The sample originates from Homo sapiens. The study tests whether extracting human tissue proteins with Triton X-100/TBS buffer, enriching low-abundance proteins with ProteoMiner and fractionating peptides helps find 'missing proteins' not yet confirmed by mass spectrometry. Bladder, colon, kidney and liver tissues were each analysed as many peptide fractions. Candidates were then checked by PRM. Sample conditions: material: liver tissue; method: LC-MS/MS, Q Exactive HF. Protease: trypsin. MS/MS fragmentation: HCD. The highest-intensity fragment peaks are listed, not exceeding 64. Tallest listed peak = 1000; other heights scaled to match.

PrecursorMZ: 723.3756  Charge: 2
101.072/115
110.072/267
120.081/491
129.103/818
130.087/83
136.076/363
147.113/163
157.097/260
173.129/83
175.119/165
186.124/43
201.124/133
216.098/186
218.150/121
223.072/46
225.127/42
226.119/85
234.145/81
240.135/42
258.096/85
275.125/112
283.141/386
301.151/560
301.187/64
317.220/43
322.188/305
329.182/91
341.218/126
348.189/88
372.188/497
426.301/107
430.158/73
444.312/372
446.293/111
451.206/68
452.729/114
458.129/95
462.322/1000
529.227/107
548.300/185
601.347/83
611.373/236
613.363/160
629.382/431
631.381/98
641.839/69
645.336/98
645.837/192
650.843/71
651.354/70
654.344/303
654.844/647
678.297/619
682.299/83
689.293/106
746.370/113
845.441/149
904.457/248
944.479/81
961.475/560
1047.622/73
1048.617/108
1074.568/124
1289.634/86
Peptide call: [Carbamyl]-ISGAIGPC[Carbamidomethyl]VSLNSK (0.99)
Modifications: carbamylation on the N-terminus and carbamidomethylation on C8
Formula: C60H104N18O21S
Monoisotopic mass: 1444.7344 Da
Share of listed intensity explained: 36%
Protein: Protein transport protein Sec23A (SEC23A, Q15436)
Position in protein: 416-429
Taxon: Homo sapiens
Observed mass: 1444.737 Da
Peak identities:
101.072/115 [none]
110.072/267 [none]
120.081/491 [none]
129.103/818 [a1]
130.087/83 [y1-NH3]
136.076/363 [none]
147.113/163 [y1]
157.097/260 [b1]
173.129/83 [none]
175.119/165 [none]
186.124/43 [none]
201.124/133 [none]
216.098/186 [internal SGA]
218.150/121 [none]
223.072/46 [none]
225.127/42 [none]
226.119/85 [b2-H2O]
234.145/81 [y2]
240.135/42 [none]
258.096/85 [none]
275.125/112 [none]
283.141/386 [b3-H2O]
301.151/560 [b3]
301.187/64 [none]
317.220/43 [none]
322.188/305 [none]
329.182/91 [internal SGAI]
341.218/126 [none]
348.189/88 [y3]
372.188/497 [b4]
426.301/107 [none]
430.158/73 [none]
444.312/372 [none]
446.293/111 [none]
451.206/68 [none]
452.729/114 [y8^2]
458.129/95 [none]
462.322/1000 [none]
529.227/107 [none]
548.300/185 [y5]
601.347/83 [none]
611.373/236 [none]
613.363/160 [none]
629.382/431 [none]
631.381/98 [none]
641.839/69 [none]
645.336/98 [y13^2]
645.837/192 [none]
650.843/71 [none]
651.354/70 [none]
654.344/303 [none]
654.844/647 [none]
678.297/619 [none]
682.299/83 [none]
689.293/106 [none]
746.370/113 [none]
845.441/149 [none]
904.457/248 [y8]
944.479/81 [none]
961.475/560 [y9]
1047.622/73 [none]
1048.617/108 [none]
1074.568/124 [y10]
1289.634/86 [y13]